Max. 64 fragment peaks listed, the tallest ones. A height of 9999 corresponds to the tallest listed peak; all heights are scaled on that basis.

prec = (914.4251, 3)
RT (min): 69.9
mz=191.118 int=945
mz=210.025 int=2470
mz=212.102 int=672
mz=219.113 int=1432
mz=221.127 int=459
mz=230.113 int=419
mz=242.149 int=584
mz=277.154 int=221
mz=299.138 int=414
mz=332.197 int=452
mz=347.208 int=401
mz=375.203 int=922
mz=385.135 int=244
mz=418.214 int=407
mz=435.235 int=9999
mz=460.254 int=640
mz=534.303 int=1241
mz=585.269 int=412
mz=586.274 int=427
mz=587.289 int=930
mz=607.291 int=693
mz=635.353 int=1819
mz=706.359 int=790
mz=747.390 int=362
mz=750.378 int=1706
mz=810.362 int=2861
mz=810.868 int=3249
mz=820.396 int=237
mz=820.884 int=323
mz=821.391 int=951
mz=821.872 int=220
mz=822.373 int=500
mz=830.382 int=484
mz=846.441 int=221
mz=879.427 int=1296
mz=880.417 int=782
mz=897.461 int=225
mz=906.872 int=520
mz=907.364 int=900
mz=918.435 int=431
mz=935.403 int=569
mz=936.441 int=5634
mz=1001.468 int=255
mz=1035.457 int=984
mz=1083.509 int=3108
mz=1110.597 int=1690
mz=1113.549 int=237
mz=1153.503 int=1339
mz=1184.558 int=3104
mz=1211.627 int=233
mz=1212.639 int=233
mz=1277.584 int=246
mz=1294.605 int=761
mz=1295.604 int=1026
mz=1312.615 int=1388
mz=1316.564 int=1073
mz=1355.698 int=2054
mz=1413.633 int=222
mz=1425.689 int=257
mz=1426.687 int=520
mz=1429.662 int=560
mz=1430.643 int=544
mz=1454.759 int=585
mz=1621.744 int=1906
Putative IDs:
1. AFIGAM[+15.9949]VNGM[+15.9949]EYLQTFGEDTVPYR: firm
PTMs: oxidation on M6 and oxidation on M10
Calculated mass: 2740.2513 Da
Error: +0.8 ppm
Explained intensity: 58%
Bonds covered: 17 of 23
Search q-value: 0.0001
Observed mass: 2740.253 Da
Residues the ladder does not order: A1-F2, G4-A5, G9-E11, P22-R24
Peak assignments: 191.118 a2; 212.102 internal QT-H2O; 219.113 b2; 230.113 internal QT; 242.149 internal LQ; 277.154 internal YL; 332.197 b3; 435.235 y3; 460.254 b5; 534.303 y4; 607.291 b6; 635.353 y5; 706.359 b7; 750.378 y6; 820.396 b8; 879.427 y7; 918.435 y8-H2O; 936.441 y8; 1083.509 y9; 1153.503 b11; 1184.558 y10; 1294.605 y11-H2O; 1295.604 y11-H2O isotope; 1312.615 y11; 1316.564 b12; 1425.689 y12

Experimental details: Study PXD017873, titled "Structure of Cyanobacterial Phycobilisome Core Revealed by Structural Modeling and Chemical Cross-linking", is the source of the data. The specimen is from Synechocystis sp. PCC 6803 substr. GT-S. Recorded for this sample: treatment: BS3 chemical cross-linking. Digestion: trypsin. Instrument for these spectra: Q Exactive HF.